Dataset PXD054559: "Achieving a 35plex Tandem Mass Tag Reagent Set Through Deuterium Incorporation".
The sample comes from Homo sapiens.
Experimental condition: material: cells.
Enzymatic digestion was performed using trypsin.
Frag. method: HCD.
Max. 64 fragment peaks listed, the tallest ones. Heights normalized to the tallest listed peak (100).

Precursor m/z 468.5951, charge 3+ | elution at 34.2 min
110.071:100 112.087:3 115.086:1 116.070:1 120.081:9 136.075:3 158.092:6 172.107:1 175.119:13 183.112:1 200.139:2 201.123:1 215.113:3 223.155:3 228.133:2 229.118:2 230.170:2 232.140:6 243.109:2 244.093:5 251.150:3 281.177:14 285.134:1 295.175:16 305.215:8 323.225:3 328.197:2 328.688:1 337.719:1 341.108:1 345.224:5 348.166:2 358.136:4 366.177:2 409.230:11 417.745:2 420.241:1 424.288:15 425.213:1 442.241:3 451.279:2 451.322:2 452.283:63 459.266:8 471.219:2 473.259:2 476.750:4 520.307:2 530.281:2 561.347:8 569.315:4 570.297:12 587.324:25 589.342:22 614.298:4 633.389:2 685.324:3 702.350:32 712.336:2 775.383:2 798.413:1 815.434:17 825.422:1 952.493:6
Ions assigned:
mz,ion
110.071,H immonium
452.283,b1
702.350,y6
587.324,y5
589.342,b2
815.434,y7
295.175,b2++
424.288,a1
175.119,y1
570.297,y5-NH3
409.230,b4++
120.081,F immonium
561.347,a2
305.215,whole tag
459.266,y4
232.140,y2
952.493,y8
158.092,y1-NH3
244.093,int(DQ)
345.224,y3
358.136,int(DQN)
476.750,y8++
215.113,y2-NH3
223.155,int(HL-CO)
442.241,y4-NH3
112.087,R-NH3 immonium
251.150,int(HL)
685.324,y6-NH3
243.109,int(QN)
473.259,b5++
200.139,int(NI-CO)
471.219,int(LDQN)
229.118,int(LD)
366.177,int(HLD)
328.197,y3-NH3
228.133,int(NI)
530.281,b6++
201.123,int(LD-CO)
798.413,y7-NH3
Proposed sequence: [TMTpro]-FHLDQNIGR
Confidence in the match: secure
Runners-up: none
Calculated monoisotopic mass: 1402.7642 Da
Backbone bonds with an ion: 8 of 8
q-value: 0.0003
Protein: Protein WWC2 (WWC2, Q6AWC2)
Residues: 253-261
Observed mass: 1402.763 Da
Residues whose order the peaks leave open: none